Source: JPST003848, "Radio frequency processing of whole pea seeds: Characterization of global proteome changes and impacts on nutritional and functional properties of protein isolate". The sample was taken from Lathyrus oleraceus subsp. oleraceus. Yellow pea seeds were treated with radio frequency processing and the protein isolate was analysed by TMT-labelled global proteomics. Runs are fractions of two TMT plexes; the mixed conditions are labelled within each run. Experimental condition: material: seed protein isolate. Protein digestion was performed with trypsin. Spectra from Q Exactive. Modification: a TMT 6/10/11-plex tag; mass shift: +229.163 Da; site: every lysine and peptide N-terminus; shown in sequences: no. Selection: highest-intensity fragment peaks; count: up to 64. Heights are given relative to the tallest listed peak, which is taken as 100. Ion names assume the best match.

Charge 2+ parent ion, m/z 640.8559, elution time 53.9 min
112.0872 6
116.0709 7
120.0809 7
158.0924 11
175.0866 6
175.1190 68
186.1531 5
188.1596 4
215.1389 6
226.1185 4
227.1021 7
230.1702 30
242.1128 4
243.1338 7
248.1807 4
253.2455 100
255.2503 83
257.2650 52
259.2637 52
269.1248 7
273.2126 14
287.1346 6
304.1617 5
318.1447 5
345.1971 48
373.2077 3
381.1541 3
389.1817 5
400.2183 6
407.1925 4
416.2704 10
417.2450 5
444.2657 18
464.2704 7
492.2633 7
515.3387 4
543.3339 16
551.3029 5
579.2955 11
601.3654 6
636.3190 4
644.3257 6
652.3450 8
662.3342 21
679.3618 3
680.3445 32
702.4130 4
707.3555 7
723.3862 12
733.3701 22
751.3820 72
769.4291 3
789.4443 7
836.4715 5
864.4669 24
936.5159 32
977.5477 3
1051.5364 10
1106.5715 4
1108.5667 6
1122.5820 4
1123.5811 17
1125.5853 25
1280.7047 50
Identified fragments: 175.1190 is y1 +R; 304.1617 is y2 +E; 417.2450 is y3 +L; 601.3654 is y5 +AI; 702.4130 is y6 +T; 789.4443 is y7 +S; 936.5159 is y8 +F; 345.1971 is b1 +D; 492.2633 is b2 +F; 579.2955 is b3 +S; 680.3445 is b4 +T; 751.3820 is b5 +A; 864.4669 is b6 +I; 977.5477 is b7 +L; 158.0924 is y1-NH3; 287.1346 is y2-NH3; 400.2183 is y3-NH3; 662.3342 is b4-H2O; 733.3701 is b5-H2O; 464.2704 is a2; 551.3029 is a3; 652.3450 is a4; 723.3862 is a5; 836.4715 is a6; 1280.7047 is p; 373.2077 is internal STAI; 407.1925 is internal FSTA; 112.0872 is R-NH3 immonium; 120.0809 is F immonium; 230.1702 is tag ion
First choice: DFSTAILER [high]
Calculated monoisotopic mass: 1279.6975 Da | Intensity explained: 51% | Residues the ladder does not order: none